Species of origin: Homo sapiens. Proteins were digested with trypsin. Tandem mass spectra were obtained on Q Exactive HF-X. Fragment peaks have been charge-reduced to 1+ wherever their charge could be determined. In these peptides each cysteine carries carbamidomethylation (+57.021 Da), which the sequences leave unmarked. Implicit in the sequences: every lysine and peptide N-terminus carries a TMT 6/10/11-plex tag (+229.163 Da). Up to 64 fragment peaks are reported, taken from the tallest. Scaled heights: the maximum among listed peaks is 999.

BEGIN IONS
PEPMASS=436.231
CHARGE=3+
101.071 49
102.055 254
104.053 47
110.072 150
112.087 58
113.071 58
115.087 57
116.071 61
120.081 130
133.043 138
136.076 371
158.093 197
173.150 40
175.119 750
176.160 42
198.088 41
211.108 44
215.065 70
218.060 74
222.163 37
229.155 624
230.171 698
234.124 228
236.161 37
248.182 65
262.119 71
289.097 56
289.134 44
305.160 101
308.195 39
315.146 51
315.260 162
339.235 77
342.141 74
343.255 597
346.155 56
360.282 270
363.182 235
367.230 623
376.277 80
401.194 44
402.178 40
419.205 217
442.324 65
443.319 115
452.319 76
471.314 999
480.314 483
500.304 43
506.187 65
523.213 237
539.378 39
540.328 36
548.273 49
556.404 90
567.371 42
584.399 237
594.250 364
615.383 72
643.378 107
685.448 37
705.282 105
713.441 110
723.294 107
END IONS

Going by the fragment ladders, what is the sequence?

Converting the precursor at m/z 436.231 (3+) to neutral mass gives 1305.671 Da.

y ladder (C-terminus first), start = water + proton (19.018):
y1 175.119: +156.101 = R
y3 363.182: +188.063 = a gap (could be G + M, or S + T, in either order)
y4 523.213: +160.031 = C(+57.02)
y5 594.250: +71.037 = A
y6 723.294: +129.044 = E
Gap from the last y ion to MH+: 583.38 = a gap of unknown composition

Reading the b ions from the N-terminus, with a proton (1.007) as the start:
b1 343.255: +342.248 = L/I with the terminal +229.16
b2 471.314: +128.059 = Q
b3 584.399: +113.085 = L/I
b4 713.441: +129.042 = E

Partial sequence: LQLEAC<188.063>R. Leu and Ile weigh the same, so both are written L.

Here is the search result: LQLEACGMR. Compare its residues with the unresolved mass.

GM weighs 188.062, for the gap of 188.063.
Whole peptide: calculated 1305.674 Da, measured 1305.671.

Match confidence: 99%
Fragment ions:
immonium Q: 101.071
immonium E: 102.055
immonium M: 104.053
immonium R-NH3: 112.087
immonium C(cam): 133.043
y1-NH3: 158.093
y1: 175.119
int CG: 218.060
intact tag: 230.171
int ACG: 289.097
y2-NH3: 289.134
a1: 315.260
b1: 343.255
y3-NH3: 346.155
y3: 363.182
a2: 443.319
b2: 471.314
y4-NH3: 506.187
y4: 523.213
a3: 556.404
b3-NH3: 567.371
b3: 584.399
y5: 594.250
a4: 685.448
y6-H2O: 705.282
b4: 713.441
y6: 723.294